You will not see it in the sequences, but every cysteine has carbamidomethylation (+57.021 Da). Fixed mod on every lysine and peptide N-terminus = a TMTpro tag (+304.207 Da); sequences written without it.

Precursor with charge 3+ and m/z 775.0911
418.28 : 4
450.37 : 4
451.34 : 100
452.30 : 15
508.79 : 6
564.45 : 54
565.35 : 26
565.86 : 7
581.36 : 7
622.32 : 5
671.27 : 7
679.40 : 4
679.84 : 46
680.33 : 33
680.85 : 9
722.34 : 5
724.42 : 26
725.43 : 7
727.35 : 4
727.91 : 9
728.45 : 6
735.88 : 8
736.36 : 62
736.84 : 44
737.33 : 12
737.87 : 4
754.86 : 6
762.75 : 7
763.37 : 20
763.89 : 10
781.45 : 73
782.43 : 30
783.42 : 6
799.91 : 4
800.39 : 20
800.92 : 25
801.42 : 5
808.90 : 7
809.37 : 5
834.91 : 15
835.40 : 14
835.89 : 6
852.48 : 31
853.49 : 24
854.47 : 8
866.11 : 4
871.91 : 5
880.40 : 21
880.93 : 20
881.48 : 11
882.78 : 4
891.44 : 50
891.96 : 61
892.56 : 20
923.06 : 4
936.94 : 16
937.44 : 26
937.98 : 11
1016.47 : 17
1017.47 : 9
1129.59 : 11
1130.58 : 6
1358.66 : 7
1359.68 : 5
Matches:
#1 LYSNAYLNDLAGCIK (prob. 99%)
PTMs: only the fixed ones; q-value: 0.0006; Measured neutral mass: 2322.251 Da; Residues the ladder does not order: S3-A5
Marked peaks:
418.28 : 4 = b1
450.37 : 4 = unknown
451.34 : 100 = y1
452.30 : 15 = y1 M+1
508.79 : 6 = unknown
564.45 : 54 = y2
565.35 : 26 = unknown
565.86 : 7 = unknown
581.36 : 7 = b2
622.32 : 5 = b8 2+
671.27 : 7 = unknown
679.40 : 4 = unknown
679.84 : 46 = b9 2+
680.33 : 33 = unknown
680.85 : 9 = unknown
722.34 : 5 = unknown
724.42 : 26 = y3
725.43 : 7 = y3 M+1
727.35 : 4 = unknown
727.91 : 9 = unknown
728.45 : 6 = unknown
735.88 : 8 = y10 2+
736.36 : 62 = unknown
736.84 : 44 = b10 2+
737.33 : 12 = unknown
737.87 : 4 = unknown
754.86 : 6 = unknown
762.75 : 7 = unknown
763.37 : 20 = unknown
763.89 : 10 = unknown
781.45 : 73 = y4
782.43 : 30 = unknown
783.42 : 6 = unknown
799.91 : 4 = unknown
800.39 : 20 = unknown
800.92 : 25 = b12 2+
801.42 : 5 = unknown
808.90 : 7 = unknown
809.37 : 5 = unknown
834.91 : 15 = unknown
835.40 : 14 = b5-H2O or y5-NH3
835.89 : 6 = unknown
852.48 : 31 = y5
853.49 : 24 = unknown
854.47 : 8 = unknown
866.11 : 4 = unknown
871.91 : 5 = unknown
880.40 : 21 = b13 2+
880.93 : 20 = unknown
881.48 : 11 = unknown
882.78 : 4 = unknown
891.44 : 50 = unknown
891.96 : 61 = unknown
892.56 : 20 = unknown
923.06 : 4 = unknown
936.94 : 16 = unknown
937.44 : 26 = b14 2+
937.98 : 11 = unknown
1016.47 : 17 = b6
1017.47 : 9 = b6 M+1
1129.59 : 11 = b7
1130.58 : 6 = b7 M+1
1358.66 : 7 = b9
1359.68 : 5 = b9 M+1

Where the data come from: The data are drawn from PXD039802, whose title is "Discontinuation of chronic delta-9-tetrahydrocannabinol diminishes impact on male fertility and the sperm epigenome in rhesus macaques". The sample originates from Macaca mulatta. Protease for the digest: trypsin. Instrument | Orbitrap Fusion. MS2 resolution: low (0.5 m/z tolerance).